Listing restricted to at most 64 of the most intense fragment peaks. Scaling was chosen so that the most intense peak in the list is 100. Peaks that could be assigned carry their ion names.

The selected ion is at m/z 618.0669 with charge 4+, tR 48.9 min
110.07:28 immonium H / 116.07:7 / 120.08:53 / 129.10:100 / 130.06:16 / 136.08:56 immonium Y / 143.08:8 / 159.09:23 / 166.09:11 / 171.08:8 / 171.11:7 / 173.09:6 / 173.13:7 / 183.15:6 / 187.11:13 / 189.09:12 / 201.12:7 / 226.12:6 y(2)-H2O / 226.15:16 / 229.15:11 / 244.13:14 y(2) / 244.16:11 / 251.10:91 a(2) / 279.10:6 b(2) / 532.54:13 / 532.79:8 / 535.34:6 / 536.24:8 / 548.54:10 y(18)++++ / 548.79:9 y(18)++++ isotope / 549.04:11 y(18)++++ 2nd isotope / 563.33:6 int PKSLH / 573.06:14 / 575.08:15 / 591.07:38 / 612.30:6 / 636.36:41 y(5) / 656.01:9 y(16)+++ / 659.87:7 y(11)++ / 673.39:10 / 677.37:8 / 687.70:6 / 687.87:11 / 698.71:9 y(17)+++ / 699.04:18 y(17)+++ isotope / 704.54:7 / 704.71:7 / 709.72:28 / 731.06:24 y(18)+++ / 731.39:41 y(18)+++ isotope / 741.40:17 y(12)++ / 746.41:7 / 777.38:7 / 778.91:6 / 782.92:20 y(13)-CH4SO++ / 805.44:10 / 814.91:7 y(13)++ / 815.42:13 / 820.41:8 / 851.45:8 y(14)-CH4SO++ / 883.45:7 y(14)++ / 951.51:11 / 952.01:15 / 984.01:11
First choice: DYPKSLHM[+15.9949]YANRLLDHRVPQ
Conf.: 90%
Alternative assignments: n/a
Modified residues: oxidation on M8
Elemental formula: C109H169N33O31S
Monoisotopic mass: 2468.2383 Da
Mass error: +0.1 ppm
Intensity explained: 43%
Backbone bonds with an ion: 9 of 19
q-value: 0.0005

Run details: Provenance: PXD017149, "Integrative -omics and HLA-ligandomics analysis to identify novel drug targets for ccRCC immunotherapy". Biological source: Homo sapiens. Sample conditions: material: tumor tissue; clinical group: clear cell renal cell carcinoma; extract: HLA class II peptides (Tü39 and L243 immunoprecipitation). No digest: the peptides were measured without adding a protease. Acquisition details: instrument LTQ Orbitrap, fragmentation HCD.